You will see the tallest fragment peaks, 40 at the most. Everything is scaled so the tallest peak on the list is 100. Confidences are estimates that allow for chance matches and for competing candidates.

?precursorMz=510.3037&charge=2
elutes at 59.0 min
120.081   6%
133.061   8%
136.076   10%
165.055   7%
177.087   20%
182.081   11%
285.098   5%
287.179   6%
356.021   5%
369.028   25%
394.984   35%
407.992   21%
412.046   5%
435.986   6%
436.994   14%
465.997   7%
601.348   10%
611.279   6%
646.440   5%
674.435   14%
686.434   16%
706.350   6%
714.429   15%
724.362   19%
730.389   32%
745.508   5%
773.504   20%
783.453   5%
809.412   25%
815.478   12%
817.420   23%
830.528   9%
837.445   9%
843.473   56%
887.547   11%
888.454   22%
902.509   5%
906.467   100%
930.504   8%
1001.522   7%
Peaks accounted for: {"133.061": "y1", "674.435": "b6", "773.504": "b7", "830.528": "b8", "887.547": "b9", "646.440": "a6", "745.508": "a7"}
Candidate peptides:
* LPRPPIVGGN (confidence 90%)
Theoretical neutral mass: 1018.5924 Da
Bond coverage: 4 of 9
Protein's organism: Homo sapiens
Measured neutral mass: 1018.593 Da
Residues the ladder does not order: L1-I6

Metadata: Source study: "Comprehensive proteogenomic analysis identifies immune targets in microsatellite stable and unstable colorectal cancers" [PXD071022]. Taxon: Homo sapiens. Sample details: material: primary tumor tissue (colon); clinical group: colorectal adenocarcinoma; extract: HLA class I peptides (W6/32 immunoprecipitation). The experiment did not involve protease digestion of the sample. MS/MS acquired on Orbitrap Ascend.